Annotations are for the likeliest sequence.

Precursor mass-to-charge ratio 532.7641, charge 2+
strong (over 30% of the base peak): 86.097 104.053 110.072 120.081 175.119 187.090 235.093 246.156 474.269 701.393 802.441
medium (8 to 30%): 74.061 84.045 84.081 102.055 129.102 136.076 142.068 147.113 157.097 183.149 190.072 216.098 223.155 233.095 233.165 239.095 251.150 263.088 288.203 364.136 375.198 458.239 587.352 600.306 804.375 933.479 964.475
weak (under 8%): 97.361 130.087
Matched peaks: 175.119 (y1+); 246.156 (y2+); 375.198 (y3+); 474.269 (y4+); 587.352 (y5+); 701.393 (y6+); 802.441 (y7+); 933.479 (y8+); 263.088 (b2+); 364.136 (b3+); 458.239 (y8-H2O++); 235.093 (a2+); 216.098 (int TN); 233.095 (int MT); 74.061 (imm T); 84.045 (imm E-H2O); 86.097 (imm L/I); 102.055 (imm E); 104.053 (imm M)
Assignment: MMTNLVEAR
Confidence: 0.99
Modified residues: none; Formula: C43H77N13O14S2; Mass error: -1.7 ppm; Matched intensity: 64%; Bonds covered: 8 of 8; Protein match: Oxidoreductase alpha (Molybdopterin) subunit (Pden_4009, A1B981); Protein positions: 229-237; Protein's organism: Paracoccus denitrificans; Order not shown by the fragments: none

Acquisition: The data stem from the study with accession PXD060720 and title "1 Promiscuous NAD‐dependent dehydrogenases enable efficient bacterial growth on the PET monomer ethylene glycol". Source species: Paracoccus denitrificans SD1. Sample details: material: cells. The proteins had been digested by trypsin. The measurements used Orbitrap Exploris 480 as the mass spectrometer and HCD for fragmentation.